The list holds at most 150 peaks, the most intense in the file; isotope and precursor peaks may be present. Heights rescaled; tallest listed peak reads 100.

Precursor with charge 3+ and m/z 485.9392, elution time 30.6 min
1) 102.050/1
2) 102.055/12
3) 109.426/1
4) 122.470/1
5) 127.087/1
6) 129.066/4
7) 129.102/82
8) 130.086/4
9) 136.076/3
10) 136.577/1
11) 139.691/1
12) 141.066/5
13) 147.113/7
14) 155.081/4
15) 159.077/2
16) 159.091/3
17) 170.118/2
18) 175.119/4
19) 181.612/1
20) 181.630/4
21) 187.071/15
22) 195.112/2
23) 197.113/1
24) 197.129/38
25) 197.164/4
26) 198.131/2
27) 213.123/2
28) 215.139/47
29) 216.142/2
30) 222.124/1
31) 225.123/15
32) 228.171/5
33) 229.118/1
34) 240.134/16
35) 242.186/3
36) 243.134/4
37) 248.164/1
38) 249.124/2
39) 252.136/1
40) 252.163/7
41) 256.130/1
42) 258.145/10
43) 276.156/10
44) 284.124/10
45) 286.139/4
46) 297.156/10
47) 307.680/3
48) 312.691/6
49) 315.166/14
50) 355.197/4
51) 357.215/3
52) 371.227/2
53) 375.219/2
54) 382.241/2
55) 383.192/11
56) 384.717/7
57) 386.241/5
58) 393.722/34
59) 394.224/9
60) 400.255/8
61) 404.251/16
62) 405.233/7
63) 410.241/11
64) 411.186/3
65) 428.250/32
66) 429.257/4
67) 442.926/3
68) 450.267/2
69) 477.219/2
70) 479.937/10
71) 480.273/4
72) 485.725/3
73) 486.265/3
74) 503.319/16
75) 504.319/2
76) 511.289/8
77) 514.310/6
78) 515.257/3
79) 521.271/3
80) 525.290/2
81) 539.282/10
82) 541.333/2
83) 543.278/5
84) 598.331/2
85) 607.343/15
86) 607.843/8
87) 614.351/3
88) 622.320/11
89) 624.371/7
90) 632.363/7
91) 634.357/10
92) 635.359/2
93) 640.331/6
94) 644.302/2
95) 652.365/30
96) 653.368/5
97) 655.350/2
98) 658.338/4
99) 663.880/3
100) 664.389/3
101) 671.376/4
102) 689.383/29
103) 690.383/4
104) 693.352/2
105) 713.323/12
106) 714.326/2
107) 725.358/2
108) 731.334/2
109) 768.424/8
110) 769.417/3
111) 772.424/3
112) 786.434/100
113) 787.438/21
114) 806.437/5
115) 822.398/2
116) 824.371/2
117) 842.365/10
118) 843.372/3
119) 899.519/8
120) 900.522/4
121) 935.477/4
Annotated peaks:
102.055  a1
127.087  internal-PG-CO
129.102  y1-H2O
130.086  y1-NH3
147.113  y1
155.081  internal-PG
159.077  internal-GE-CO
187.071  internal-GE
215.139  a2
216.142  a2 M+1
225.123  b2-H2O
228.171  internal-VK
229.118  internal-EV
242.186  internal-KI
243.134  b2
252.163  y4++
258.145  y2-H2O
276.156  y2
284.124  internal-PGE
286.139  internal-GEV
297.156  internal-GEK-H2O
307.680  y5-H2O++
315.166  internal-GEK
357.215  internal-EVK
371.227  internal-EKI
383.192  internal-PGEV
384.717  y7-H2O++
386.241  y3-H2O
393.722  y7++
394.224  y7++ M+1
404.251  y3
405.233  y11+++
411.186  b4-H2O
428.250  internal-LGEK
429.257  internal-LGEK M+1
442.926  y12+++
450.267  y8++
479.937  prec-H2O+++
480.273  prec-H2O+++ M+1
503.319  y4
504.319  y4 M+1
511.289  internal-PGEVK
514.310  y9++
539.282  b5-H2O
607.343  y11++
607.843  y11++ M+1
614.351  y5-H2O
632.363  y5
640.331  internal-PGEVKE
652.365  b6-H2O
653.368  b6-H2O M+1
655.350  b12++
663.880  y12++
671.376  y6-H2O
689.383  y6
690.383  y6 M+1
768.424  y7-H2O
786.434  y7
787.438  y7 M+1
806.437  b8-H2O
899.519  y8
900.522  y8 M+1
935.477  b9-H2O
First choice: ELGEKIPGEVKEK (near certain)
Modified residues: none; Calculated monoisotopic mass: 1454.7981 Da; Precursor mass error: -1.6 ppm; Share of listed intensity explained: 75%; Bonds covered: 11 of 12; Measured neutral mass: 1454.796 Da; Order taken from the database: G3-E4

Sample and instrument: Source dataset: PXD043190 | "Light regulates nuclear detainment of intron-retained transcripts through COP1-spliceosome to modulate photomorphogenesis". Sample origin: Arabidopsis thaliana. Sample conditions: genotype: DCS1 overexpression (YFP tag); treatment: immunoprecipitation bait DCS1 (YFP tag). Cleaved with trypsin. The mass spectrometer used was Orbitrap Fusion, with HCD as the fragmentation method.